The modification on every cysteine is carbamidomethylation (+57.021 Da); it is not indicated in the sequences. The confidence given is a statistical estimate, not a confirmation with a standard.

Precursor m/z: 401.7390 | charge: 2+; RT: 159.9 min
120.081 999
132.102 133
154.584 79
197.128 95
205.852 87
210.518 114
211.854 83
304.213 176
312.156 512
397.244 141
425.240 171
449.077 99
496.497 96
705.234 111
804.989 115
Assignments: no assignments
Possible identities: no confident match
Precursor neutral mass: 801.463 Da

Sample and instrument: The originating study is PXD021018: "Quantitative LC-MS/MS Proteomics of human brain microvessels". Sample species: Homo sapiens. The peptides come from proteins digested with trypsin. Instrument and fragmentation method: Q Exactive HF, HCD.